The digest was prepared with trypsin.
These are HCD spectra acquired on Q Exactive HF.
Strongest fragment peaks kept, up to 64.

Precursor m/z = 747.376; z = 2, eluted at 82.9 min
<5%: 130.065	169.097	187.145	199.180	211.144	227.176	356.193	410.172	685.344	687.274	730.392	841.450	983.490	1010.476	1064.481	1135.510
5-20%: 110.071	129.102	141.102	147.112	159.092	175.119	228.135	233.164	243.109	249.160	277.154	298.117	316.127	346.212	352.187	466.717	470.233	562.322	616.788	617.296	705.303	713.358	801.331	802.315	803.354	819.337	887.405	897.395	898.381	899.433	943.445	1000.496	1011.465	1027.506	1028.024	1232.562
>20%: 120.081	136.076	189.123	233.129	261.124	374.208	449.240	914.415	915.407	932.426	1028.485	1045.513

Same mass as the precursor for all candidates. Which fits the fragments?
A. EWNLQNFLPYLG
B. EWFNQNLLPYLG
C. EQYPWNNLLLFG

The answer is B. Number of matched b and y ions: 7 for A, 9 for B and 0 for C.

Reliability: 99%
Ions assigned: immonium F (120.08), immonium Y (136.08), immonium W (159.09), y2+ (189.12), internal LL-CO (199.18), internal LP (211.14), internal LL (227.18), internal NL (228.14), internal PY-CO (233.13), internal NQ (243.11), internal YL-CO (249.16), internal PY (261.12), internal YL (277.15), b2-H2O+ (298.12), b2+ (316.13), y3+ (352.19), internal QNL (356.19), internal LPY (374.21), y4+ (449.24), internal NQNL (470.23), y5+ (562.32), b5+ (705.30), b6-H2O+ (801.33), b6-NH3+ (802.32), b6+ (819.34), b7-H2O+ (914.42), b7-NH3+ (915.41), b7+ (932.43), b8-H2O+ (1027.51), b8-NH3+ (1028.49), b8+ (1045.51)